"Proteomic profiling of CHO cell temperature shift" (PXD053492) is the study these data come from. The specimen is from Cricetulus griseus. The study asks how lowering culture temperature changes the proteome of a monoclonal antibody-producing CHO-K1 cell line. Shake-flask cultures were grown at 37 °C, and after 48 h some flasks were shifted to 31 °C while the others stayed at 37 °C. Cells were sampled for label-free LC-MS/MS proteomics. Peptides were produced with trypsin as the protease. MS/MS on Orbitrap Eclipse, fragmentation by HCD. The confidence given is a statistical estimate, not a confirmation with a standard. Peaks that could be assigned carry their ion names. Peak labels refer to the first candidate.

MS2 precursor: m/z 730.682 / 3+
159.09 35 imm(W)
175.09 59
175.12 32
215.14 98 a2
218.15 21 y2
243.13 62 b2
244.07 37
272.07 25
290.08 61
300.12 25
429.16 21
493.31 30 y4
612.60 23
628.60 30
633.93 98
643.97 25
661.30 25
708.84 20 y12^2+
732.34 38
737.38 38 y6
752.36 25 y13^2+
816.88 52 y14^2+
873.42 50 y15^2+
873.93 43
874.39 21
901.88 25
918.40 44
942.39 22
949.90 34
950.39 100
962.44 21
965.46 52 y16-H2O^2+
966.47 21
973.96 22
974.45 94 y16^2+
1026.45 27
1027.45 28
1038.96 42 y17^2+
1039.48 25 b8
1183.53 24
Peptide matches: {"IEW[Oxidation]LESHQDADIEDFKAK": "90%"}
PTMs: oxidation on W3
Formula: C97H144N24O34
Intensity explained: 41%
Bonds covered: 10 of 17
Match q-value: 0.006
Measured neutral mass: 2189.024 Da
Stretches of unproven order: H7-Q8, D9-I12, E13-D14, F15-K16, A17-K18